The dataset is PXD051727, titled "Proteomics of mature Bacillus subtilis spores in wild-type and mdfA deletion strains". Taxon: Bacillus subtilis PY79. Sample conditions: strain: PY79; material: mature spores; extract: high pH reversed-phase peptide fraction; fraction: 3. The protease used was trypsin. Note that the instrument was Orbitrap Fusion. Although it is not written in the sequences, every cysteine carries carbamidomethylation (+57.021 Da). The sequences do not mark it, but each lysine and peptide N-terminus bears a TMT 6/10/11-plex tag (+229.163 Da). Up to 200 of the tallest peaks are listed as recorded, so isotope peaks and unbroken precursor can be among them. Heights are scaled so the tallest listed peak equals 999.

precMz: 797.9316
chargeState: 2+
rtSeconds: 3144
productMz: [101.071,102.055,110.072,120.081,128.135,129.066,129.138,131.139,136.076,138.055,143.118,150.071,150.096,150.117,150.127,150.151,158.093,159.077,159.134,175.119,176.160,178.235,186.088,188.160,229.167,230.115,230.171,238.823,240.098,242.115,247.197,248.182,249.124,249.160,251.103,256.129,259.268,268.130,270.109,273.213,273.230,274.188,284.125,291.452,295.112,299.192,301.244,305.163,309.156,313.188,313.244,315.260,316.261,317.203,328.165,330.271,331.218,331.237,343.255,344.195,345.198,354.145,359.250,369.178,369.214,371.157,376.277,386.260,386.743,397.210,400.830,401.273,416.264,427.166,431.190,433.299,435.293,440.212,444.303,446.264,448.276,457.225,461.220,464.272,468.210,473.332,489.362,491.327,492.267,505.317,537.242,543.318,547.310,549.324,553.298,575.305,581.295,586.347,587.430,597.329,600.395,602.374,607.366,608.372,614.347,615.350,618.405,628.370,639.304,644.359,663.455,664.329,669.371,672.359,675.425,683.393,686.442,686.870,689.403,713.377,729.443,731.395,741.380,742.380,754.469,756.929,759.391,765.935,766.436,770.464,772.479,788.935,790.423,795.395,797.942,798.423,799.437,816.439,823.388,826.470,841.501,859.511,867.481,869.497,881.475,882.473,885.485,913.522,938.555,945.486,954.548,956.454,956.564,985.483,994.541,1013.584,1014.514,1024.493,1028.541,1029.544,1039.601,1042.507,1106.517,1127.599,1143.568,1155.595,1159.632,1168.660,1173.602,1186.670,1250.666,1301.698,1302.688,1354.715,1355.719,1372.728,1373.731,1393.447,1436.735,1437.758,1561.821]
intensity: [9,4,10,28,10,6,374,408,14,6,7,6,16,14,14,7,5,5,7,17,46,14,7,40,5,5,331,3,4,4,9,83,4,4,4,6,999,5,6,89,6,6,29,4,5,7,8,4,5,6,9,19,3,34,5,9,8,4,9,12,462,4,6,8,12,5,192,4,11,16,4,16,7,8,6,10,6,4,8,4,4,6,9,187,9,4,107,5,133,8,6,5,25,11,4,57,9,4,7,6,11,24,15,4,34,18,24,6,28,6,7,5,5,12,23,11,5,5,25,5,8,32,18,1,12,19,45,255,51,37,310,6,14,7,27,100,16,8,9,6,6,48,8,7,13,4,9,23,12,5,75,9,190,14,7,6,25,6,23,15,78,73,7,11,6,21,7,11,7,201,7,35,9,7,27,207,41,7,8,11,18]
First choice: N[Deamidated]FM[Oxidation]PSPGEIK, 99%
Mods: deamidation on N1 and oxidation on M3
Matched intensity: 57%
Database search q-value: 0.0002
Protein match: Biotin carboxylase 1 (accC1, P49787)
Position in protein: 348-357
Species: Bacillus subtilis
Measured neutral mass: 1593.849 Da
Explained peaks: y1 +K = 376.28; y2 +I = 489.36; y3 +E = 618.41; y4 +G = 675.43; y5 +P = 772.48; y5 2+ = 386.74; y6 +S = 859.51; y7 +P = 956.56; y9 +FM[Oxidation] = 1250.67; b1 +N[Deamidated] = 345.20; b2 +F = 492.27; b3 +M[Oxidation] = 639.30; b5 +PS = 823.39; y1-NH3 = 359.25; y3-H2O = 600.40; y5-H2O = 754.47; y6-H2O = 841.50; y7-H2O = 938.56; y8-CH4SO = 1039.60; y9-CH4SO = 1186.67; b3-CH4SO = 575.31; b4-CH4SO = 672.36; b5-CH4SO = 759.39; b8-CH4SO = 1042.51; b9-CH4SO = 1155.60; a1 = 317.20; a2 = 464.27; a5 = 795.40; precursor-CH4SO 2+ = 765.94; precursor-H2O 2+ = 788.94; SPG internal = 242.12; PGE internal = 284.13; SPGE internal = 371.16; PGEI internal = 397.21; PSPGE internal = 468.21; PSPGEI internal = 581.30; E immonium = 102.06; F immonium = 120.08; whole tag = 230.17; reporter ion = 128.14; reporter ion = 129.14; reporter ion = 131.14; precursor-CH4SO 2+ isotope = 766.44